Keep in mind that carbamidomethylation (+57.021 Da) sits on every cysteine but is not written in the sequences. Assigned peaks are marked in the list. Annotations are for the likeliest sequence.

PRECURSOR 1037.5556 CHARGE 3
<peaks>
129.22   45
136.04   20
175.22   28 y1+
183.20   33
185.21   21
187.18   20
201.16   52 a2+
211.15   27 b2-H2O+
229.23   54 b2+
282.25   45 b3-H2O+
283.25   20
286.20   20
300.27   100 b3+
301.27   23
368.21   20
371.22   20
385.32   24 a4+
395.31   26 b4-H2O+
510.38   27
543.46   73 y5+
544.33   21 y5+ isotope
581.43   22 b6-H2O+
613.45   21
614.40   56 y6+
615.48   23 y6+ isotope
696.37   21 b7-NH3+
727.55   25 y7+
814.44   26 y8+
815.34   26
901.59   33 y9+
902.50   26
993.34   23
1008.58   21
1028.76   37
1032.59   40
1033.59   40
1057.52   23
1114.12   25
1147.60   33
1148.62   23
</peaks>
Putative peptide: EVALGENGIIEGAKPGTVVIDM(+15.99)SSIAPLASR (0.80); or EVALGENGIIEGAKP(+15.99)GTVVIDMSSIAPLASR (0.10)
The fragments leave the site open.

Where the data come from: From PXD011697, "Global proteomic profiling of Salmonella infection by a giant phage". Sample details: organism: Salmonella enterica serovar Typhimurium; material: cells; medium: M9CA medium with glucose. Peptides were produced with trypsin as the protease. Analysis was carried out on Orbitrap Fusion Lumos. Fragment m/z values are accurate only to about 0.5.